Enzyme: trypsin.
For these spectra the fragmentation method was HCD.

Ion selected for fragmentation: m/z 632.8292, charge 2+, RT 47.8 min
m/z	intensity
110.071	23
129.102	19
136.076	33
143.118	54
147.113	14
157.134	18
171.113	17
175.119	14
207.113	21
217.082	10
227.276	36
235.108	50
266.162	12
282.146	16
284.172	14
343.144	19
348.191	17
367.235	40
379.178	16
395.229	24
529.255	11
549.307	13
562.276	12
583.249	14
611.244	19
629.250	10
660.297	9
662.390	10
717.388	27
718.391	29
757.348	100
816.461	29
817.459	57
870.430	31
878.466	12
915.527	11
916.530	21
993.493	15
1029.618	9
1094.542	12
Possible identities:
- GLTDSEIASMIK: very likely
Modifications: none
Formula: C53H93N13O20S
Calculated monoisotopic mass: 1263.6381 Da
Mass error: +4.6 ppm
Explained intensity: 18%
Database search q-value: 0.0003
Residues the ladder does not order: G1-L2, S5-E6, A8-I11
Interpreted peaks:
y(1)-H2O: 129.102
a(2): 143.118
y(1): 147.113
b(2): 171.113
y(5): 549.307
y(6): 662.390
y(8): 878.466
y(9): 993.493
y(10): 1094.542